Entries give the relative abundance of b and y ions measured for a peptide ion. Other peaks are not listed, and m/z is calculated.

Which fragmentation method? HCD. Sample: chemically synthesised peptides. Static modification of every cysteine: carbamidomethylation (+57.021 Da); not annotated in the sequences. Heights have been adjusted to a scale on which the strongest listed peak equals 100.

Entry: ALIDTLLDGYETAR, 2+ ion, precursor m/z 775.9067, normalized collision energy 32
175.119 17 y1
185.128 54 b2
246.156 7 y2
298.213 14 b3
347.204 14 y3
413.239 10 b4
476.246 11 y4
514.287 27 b5
569.791 2 y10 2+
627.371 14 b6
639.310 7 y5
696.331 92 y6
811.358 90 y7
924.442 100 y8
1037.526 38 y9
1138.574 31 y10
1253.601 64 y11
1366.685 15 y12

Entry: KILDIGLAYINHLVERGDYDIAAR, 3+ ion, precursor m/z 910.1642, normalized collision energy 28
175.119 20 y1
242.186 20 b2
355.270 20 b3
430.277 50 y4
470.297 30 b4
583.381 40 b5
708.367 20 y6
814.911 10 y14 2+
871.453 20 y15 2+
952.984 30 y16 2+
988.503 50 y17 2+
1045.045 20 y18 2+
1073.556 100 y19 2+
1130.098 40 y20 2+
1187.611 20 y21 2+
1244.153 30 y22 2+

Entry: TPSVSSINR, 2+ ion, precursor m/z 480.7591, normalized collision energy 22
199.108 32 b2
286.140 9 b3
289.162 3 y2
381.709 7 y7 2+
385.208 14 b4
402.246 4 y3
430.235 100 y8 2+
489.278 13 y4
576.310 75 y5
675.378 20 y6
762.410 64 y7
859.463 4 y8

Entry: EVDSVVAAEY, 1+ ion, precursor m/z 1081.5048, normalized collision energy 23
229.118 1 b2
311.124 3 y2
382.161 2 y3
453.198 2 y4
530.246 32 b5
552.266 17 y5
629.314 34 b6
651.335 1 y6
700.351 31 b7
771.388 76 b8
900.431 100 b9

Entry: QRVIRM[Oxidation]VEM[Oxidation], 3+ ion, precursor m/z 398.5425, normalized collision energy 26
166.053 28 y1
295.096 1 y2
327.214 4 b5 2+
384.235 3 b3
400.732 13 b6 2+
450.266 48 b7 2+
514.787 100 b8 2+

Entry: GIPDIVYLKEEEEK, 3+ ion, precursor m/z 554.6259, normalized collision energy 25
171.113 8 b2
276.155 5 y2
534.266 3 y8 2+
583.801 3 y9 2+
640.343 8 y10 2+
663.283 2 y5
697.856 9 y11 2+
746.383 100 y12 2+
791.378 3 y6
904.462 2 y7
1067.526 5 y8
1166.594 2 y9

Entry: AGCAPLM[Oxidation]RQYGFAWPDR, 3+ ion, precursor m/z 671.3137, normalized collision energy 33
129.066 13 b2
175.119 53 y1
289.096 60 b3
360.134 4 b4
387.199 38 y3
437.207 4 b8 2+
501.236 4 b9 2+
573.278 20 y4
644.315 20 y5
648.318 11 y10 2+
721.835 7 y11 2+
778.377 13 y12 2+
791.383 13 y6
826.904 100 y13 2+
848.405 33 y7
862.422 33 y14 2+
942.438 4 y15 2+
1001.466 4 b9
1011.468 11 y8
1139.527 4 y9

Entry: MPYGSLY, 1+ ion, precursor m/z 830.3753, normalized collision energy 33
229.101 36 b2
295.165 16 y2
392.164 100 b3
449.185 54 b4
536.217 48 b5
649.301 23 b6
699.335 59 y6

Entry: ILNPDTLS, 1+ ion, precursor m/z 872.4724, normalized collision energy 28
227.175 12 b2
320.182 6 y3
341.218 17 b3
532.261 100 y5
553.298 5 b5
646.304 22 y6
654.346 25 b6
767.430 14 b7

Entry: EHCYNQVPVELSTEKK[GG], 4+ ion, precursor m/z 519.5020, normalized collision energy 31
261.156 13 y1
267.109 7 b2
352.626 23 b5 2+
382.212 6 y9 3+
389.251 15 y2
416.656 32 b6 2+
427.139 9 b3
466.190 4 b7 2+
518.293 8 y3
524.288 3 y8 2+
572.814 100 y9 2+
590.203 11 b4
619.341 16 y4
622.348 5 y10 2+
704.246 22 b5
706.373 44 y5
819.457 29 y6
832.304 69 b6
931.373 6 b7
948.500 49 y7
1047.568 11 y8

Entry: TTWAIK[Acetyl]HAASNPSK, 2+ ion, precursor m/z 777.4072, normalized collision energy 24
147.113 8 y1
203.103 4 b2
234.145 2 y2
331.198 60 y3
389.182 12 b3
445.241 11 y4
460.219 33 b4
532.273 19 y5
547.801 11 y10 2+
555.291 7 b10 2+
573.303 17 b5
583.320 23 y11 2+
603.310 23 y6
660.838 3 b12 2+
674.347 32 y7
676.359 100 y12 2+
726.883 12 y13 2+
743.409 11 b6
811.406 67 y8
880.468 14 b7
951.505 13 b8
981.511 62 y9
1022.542 21 b9
1094.595 28 y10
1109.574 4 b10
1165.632 28 y11
1223.617 46 b11
1351.712 8 y12
1407.702 3 b13

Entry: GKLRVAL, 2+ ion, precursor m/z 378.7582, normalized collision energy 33
132.102 14 y1
186.124 10 b2
203.139 5 y2
228.158 4 b4 2+
277.692 3 b5 2+
299.208 14 b3
313.211 4 b6 2+
350.247 3 y6 2+
455.309 10 b4
458.309 27 y4
554.377 5 b5
571.393 100 y5
625.414 8 b6

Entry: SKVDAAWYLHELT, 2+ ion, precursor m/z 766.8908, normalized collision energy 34
120.066 7 y1
216.134 100 b2
233.150 3 y2
315.203 45 b3
430.230 17 b4
481.243 6 y7 2+
499.251 46 y4
501.267 9 b5
572.304 18 b6
586.298 14 b10 2+
612.335 11 y5
650.820 15 b11 2+
758.383 8 b7
775.398 6 y6
921.446 7 b8
961.478 5 y7
1034.531 13 b9
1103.552 4 y9
1171.589 3 b10
1218.579 8 y10
1300.632 2 b11
1317.647 7 y11

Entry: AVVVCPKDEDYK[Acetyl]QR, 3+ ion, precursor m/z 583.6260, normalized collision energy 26
171.113 18 b2
270.181 7 b3
303.178 1 y2
473.283 2 y3
562.273 2 y8 2+
610.799 25 y9 2+
636.346 4 y4
690.814 44 y10 2+
740.348 42 y11 2+
751.373 1 y5
789.883 100 y12 2+
839.417 3 y13 2+
880.416 2 y6
995.443 3 y7
1123.538 1 y8
1220.591 7 y9